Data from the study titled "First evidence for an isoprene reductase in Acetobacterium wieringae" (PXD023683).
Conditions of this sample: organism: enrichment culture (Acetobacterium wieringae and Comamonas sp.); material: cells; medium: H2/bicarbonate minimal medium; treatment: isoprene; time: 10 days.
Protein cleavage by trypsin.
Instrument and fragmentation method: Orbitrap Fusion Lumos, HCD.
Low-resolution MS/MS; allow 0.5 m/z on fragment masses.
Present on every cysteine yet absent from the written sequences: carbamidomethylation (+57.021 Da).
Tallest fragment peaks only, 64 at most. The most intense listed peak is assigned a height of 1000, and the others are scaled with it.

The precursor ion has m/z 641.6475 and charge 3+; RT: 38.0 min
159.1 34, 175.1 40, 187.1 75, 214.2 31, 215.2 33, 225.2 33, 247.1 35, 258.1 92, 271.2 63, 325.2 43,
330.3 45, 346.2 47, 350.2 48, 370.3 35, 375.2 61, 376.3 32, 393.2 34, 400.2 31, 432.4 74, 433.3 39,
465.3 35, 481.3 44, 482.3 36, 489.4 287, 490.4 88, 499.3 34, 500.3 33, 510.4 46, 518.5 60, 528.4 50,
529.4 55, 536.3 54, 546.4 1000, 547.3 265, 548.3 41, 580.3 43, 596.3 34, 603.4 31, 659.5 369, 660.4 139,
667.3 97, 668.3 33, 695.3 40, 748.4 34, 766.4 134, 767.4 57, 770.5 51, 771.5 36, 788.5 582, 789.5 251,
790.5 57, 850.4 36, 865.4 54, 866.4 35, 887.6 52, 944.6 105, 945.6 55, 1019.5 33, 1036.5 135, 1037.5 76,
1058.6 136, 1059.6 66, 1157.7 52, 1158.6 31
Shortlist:
1) ADAYDMVVNGVELGGGSIR - 0.99
PTMs: none
Theoretical neutral mass: 1921.9204 Da
Matched intensity: 80%
Backbone bonds with an ion: 15 of 18
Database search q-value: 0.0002
Order taken from the database: A1-D2, Y4-D5, S17-I18
Interpreted peaks: a2+ (159.1); y1+ (175.1); b2+ (187.1); b3+ (258.1); y7++ (330.3); y3+ (375.2); y4+ (432.4); b9-H2O++ (481.3); y5+ (489.4); y6-H2O+ (528.4); y6-NH3+ (529.4); b5+ (536.3); y6+ (546.4); y6+ M+1 (547.3); y7+ (659.5); y7+ M+1 (660.4); b6+ (667.3); b6+ M+1 (668.3); b7-H2O+ (748.4); b7+ (766.4); b7+ M+1 (767.4); y8-H2O+ (770.5); y8+ (788.5); y8+ M+1 (789.5); b8+ (865.4); b8+ M+1 (866.4); y9+ (887.6); y10+ (944.6); y10+ M+1 (945.6); b10-NH3+ (1019.5); b10+ (1036.5); b10+ M+1 (1037.5); y11+ (1058.6); y11+ M+1 (1059.6); y12+ (1157.7); y12+ M+1 (1158.6)